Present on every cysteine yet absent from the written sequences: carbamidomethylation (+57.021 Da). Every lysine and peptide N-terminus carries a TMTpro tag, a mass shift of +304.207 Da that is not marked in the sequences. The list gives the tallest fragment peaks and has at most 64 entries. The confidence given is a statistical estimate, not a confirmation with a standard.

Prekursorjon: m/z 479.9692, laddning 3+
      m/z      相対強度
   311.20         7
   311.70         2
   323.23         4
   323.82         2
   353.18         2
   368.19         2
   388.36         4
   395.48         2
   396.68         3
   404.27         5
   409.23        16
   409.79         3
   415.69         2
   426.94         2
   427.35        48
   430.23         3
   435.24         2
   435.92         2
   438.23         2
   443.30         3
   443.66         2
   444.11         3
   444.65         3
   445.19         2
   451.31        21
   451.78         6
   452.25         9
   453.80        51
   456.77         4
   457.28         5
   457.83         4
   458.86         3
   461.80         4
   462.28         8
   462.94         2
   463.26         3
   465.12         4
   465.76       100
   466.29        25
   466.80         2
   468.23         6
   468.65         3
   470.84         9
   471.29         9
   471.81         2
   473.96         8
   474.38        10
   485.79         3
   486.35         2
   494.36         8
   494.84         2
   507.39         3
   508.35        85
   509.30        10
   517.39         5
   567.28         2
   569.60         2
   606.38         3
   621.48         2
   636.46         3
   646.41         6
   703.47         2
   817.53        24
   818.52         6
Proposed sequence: VLEGNLGK
Estimated confidence: 0.99
Elemental formula: C52[13C]14H114N12[15N]4O18
Theoretical neutral mass: 1436.8848 Da
Intensity explained: 50%
Measured neutral mass: 1436.886 Da
Explained peaks:
- 451.31: y1
- 508.35: y2
- 621.48: y3
- 404.27: b1
- 517.39: b2
- 646.41: b3
- 703.47: b4
- 817.53: b5
- 409.23: b5^2+
- 465.76: b6^2+
- 494.36: b7^2+
- 473.96: p-H2O^3+
- 509.30: y2 M+1
- 818.52: b5 M+1

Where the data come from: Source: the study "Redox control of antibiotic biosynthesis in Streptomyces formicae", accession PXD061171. Biological source: Streptomyces formicae. Sample details: material: whole-cell biomass; medium: SFM agar; time: 5 days growth. Cleaved with trypsin. Acquired on Orbitrap Eclipse with CID. Expect fragment mass errors of up to 0.5 m/z.